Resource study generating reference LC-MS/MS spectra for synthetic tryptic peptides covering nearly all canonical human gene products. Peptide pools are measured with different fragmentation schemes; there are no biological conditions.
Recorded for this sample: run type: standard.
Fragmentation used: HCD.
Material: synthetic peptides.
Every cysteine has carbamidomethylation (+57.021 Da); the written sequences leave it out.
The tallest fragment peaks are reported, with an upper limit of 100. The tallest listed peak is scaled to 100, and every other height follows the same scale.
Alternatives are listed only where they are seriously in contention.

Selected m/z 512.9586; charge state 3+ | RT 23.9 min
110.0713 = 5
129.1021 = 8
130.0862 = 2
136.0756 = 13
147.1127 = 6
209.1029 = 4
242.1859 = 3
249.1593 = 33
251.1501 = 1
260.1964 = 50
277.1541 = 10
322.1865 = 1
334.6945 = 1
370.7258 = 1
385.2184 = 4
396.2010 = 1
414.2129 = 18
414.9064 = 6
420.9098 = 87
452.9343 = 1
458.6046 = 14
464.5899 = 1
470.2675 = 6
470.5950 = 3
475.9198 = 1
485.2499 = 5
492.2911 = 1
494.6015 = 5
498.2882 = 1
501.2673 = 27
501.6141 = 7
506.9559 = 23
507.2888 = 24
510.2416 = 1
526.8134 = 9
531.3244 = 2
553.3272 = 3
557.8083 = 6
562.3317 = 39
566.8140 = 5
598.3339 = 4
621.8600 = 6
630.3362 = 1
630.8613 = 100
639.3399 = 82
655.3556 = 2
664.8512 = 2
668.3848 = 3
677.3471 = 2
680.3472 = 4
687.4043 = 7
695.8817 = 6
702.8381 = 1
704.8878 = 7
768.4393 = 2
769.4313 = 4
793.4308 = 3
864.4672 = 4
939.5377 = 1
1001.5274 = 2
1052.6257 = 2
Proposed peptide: YLHALGITHRDLK
ID confidence: 0.99
Competing matches: none
Mods: none
Molecular formula: C70H113N21O18
Monoisotopic mass: 1535.8572 Da
Backbone bonds with an ion: 11 of 12
Residues the ladder does not order: R10-D11
Ion assignments:
Imm-H: 110.07
y1-H2O: 129.10
y1-NH3: 130.09
Imm-Y: 136.08
y1: 147.11
int HA: 209.10
y2-H2O: 242.19
a2: 249.16
int LH: 251.15
y2: 260.20
b2: 277.15
int LHA: 322.19
y5 2+: 334.69
y6 2+: 385.22
b3-H2O: 396.20
b3: 414.21
y11 3+: 420.91
y12 3+: 458.60
y8 2+: 470.27
b4: 485.25
prec-H2O 3+: 506.96
prec-NH3 3+: 507.29
int THRD: 510.24
y9 2+: 526.81
y4: 531.32
y10-H2O 2+: 553.33
y10 2+: 562.33
b5: 598.33
y11-H2O 2+: 621.86
b11-H2O 2+: 630.34
y11 2+: 630.86
b11 2+: 639.34
b6: 655.36
y5: 668.38
y12 2+: 687.40
b12 2+: 695.88
b7: 768.44
y6: 769.43
y8: 939.54
y9: 1052.63